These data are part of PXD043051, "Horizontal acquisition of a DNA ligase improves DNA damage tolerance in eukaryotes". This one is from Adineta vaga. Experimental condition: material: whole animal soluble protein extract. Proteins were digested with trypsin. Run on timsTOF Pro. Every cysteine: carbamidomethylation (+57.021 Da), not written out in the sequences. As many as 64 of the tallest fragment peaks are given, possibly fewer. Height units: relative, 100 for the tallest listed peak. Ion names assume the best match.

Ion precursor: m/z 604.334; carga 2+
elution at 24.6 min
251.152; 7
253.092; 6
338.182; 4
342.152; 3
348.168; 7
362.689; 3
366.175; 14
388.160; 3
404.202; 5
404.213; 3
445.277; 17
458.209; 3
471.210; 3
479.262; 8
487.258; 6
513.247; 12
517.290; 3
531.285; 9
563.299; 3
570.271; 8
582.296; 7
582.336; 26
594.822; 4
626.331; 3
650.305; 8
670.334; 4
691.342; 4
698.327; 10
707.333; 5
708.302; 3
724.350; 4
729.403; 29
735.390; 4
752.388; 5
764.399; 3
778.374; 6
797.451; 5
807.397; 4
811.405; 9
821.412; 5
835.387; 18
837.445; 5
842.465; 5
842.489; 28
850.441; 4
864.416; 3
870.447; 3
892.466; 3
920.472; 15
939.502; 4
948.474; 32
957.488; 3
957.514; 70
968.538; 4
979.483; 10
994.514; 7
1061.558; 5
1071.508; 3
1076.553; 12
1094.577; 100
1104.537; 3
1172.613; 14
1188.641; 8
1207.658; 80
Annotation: 251.152 is b2+; 253.092 is int(HD); 338.182 is a3+; 348.168 is b3-H2O+; 366.175 is b3+; 445.277 is y4+; 479.262 is b4+; 513.247 is int(HDIF); 531.285 is b9++; 582.336 is y5+; 626.331 is b5+; 729.403 is y6+; 842.489 is y7+; 920.472 is a8+; 939.502 is y8-H2O+; 948.474 is b8+; 957.514 is y8+; 1061.558 is b9+; 1076.553 is y9-H2O+; 1094.577 is y9+; 1207.658 is prec+
First choice: IHDIFHGQIK - 99%
Elemental formula: C56H86N16O14
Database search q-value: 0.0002
Neutral mass: 1206.653 Da